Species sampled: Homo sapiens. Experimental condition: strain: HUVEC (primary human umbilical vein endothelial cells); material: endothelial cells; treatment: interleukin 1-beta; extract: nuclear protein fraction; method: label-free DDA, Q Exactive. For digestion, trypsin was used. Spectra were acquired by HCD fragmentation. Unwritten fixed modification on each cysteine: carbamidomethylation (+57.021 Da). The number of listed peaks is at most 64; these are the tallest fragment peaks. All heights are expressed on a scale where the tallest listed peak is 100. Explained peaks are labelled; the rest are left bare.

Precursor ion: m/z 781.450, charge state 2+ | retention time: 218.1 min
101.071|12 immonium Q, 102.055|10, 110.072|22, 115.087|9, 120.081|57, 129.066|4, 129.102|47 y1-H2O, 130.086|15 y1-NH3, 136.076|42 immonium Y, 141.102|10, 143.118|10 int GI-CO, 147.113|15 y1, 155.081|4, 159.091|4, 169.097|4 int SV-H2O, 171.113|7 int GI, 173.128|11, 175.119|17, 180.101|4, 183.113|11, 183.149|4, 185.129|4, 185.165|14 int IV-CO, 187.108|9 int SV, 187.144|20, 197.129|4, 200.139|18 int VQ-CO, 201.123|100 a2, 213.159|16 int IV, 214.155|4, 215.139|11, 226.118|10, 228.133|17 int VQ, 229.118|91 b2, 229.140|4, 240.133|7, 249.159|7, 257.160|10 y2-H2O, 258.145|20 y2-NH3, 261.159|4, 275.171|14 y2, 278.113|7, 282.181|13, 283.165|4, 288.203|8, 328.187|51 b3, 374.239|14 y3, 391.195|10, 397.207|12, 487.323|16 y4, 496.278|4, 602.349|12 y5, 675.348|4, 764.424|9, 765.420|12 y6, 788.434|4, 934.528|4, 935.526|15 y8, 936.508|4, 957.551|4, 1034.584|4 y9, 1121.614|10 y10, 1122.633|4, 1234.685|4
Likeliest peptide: DIVISVGIYN[+0.9840]LVQK [99%]
Modified residues: deamidation on N10
Formula: C72H120N16O22
Monoisotopic mass: 1560.8763 Da
Share of listed intensity explained: 64%
Cleavages seen: 11 of 13
Protein: X-ray repair cross-complementing protein 6 (XRCC6, P12956)
Location: 266-279
Measured neutral mass: 1560.885 Da